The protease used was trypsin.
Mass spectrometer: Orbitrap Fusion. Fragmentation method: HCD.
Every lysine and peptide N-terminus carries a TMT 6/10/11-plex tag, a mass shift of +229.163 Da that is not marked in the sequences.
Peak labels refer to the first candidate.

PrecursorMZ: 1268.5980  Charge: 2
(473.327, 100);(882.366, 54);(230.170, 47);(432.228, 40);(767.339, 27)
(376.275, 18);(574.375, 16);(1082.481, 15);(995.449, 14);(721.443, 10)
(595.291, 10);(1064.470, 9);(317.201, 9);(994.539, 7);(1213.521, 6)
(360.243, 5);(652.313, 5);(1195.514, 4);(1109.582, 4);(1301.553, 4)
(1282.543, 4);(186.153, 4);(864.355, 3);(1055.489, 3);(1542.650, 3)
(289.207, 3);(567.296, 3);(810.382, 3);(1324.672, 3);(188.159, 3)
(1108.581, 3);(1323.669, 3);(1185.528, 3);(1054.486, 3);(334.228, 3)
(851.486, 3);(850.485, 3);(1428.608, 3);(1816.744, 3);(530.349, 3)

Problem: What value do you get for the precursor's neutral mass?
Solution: (m/z − 1.00728) × 2 = 2535.181 Da.

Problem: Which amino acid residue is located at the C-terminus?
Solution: Lysine, written K.

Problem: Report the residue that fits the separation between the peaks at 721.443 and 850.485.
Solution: Gap 129.042: glutamate (E), residue mass 129.043.

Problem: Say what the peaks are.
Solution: y1 +K (376.275); y2 +P (473.327); y3 +T (574.375); y4 +F (721.443); y5 +E (850.485); y7 +GS (994.539); y8 +N (1108.581); y10 +SQ (1323.669); b1 +S (317.201); b2 +D (432.228); b3 +Y (595.291); b4 +G (652.313); b5 +D (767.339); b6 +D (882.366); b7 +L (995.449); b8 +S (1082.481); b9 +M (1213.521); b11 +SQ (1428.608); b12 +N (1542.650); b6-H2O (864.355); b8-H2O (1064.470); b9-H2O (1195.514); b10-H2O (1282.543); a1 (289.207); a3 (567.296); a8 (1054.486); a9 (1185.528); tag ion (230.170); y5 13C (851.486); a8 13C (1055.489); y8 13C (1109.582); y10 13C (1324.672)

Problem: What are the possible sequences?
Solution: SDYGDDLSMSQNGSEFTPK
Probability correct: 0.99